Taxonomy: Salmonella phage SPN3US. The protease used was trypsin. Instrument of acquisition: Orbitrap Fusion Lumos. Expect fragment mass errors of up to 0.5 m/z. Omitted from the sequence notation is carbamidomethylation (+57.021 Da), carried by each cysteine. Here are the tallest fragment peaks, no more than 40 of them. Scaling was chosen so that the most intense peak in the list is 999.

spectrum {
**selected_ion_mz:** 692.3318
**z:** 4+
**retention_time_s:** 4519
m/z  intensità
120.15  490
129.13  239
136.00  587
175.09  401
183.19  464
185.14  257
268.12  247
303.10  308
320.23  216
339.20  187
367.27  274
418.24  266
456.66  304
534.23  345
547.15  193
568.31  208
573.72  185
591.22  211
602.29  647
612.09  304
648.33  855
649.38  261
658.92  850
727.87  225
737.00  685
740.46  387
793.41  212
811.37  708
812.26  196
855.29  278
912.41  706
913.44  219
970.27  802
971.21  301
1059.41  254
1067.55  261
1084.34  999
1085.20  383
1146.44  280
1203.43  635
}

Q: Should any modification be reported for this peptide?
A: No reportable modification.

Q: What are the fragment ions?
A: y1 +R = 175.09 | y3 +KD = 418.24 | y4 +E = 547.15 | y5 +T = 648.33 | y6 +Y = 811.37 | y7 +T = 912.41 | y7(2+) = 456.66 | y8 +F = 1059.41 | y9 +S = 1146.44 | y9(2+) = 573.72 | y10 +G = 1203.43 | y10(2+) = 602.29 | y11(2+) +I = 658.92 | y13(2+) +GV = 737.00 | b2 +YR = 320.23 | b4 +YE = 612.09 | b5 +Q = 740.46 | b6 +D = 855.29 | b7 +D = 970.27 | b8 +N = 1084.34 | b9(2+) +P = 591.22 | y13-18(2+) = 727.87 | b2-17 = 303.10 | y14(2+) or y6-18 = 793.41 | immonium F = 120.15 | immonium Y = 136.00 | y5 iso1 = 649.38 | y6 iso1 = 812.26 | y7 iso1 = 913.44 | b7 iso1 = 971.21 | b8 iso1 = 1085.20

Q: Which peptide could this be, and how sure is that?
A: YRYEQDDNPLGVIGSFTYTEKDR, probability 99%

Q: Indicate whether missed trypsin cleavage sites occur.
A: Missed cleavages: 2; C-terminal to R2 and K21.

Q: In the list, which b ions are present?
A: b2, b4, b5, b6, b7, b8 and b9.

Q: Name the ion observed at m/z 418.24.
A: The peak at m/z 418.24 comes from y3, that is, the last 3 residues (KDR), charge 1+.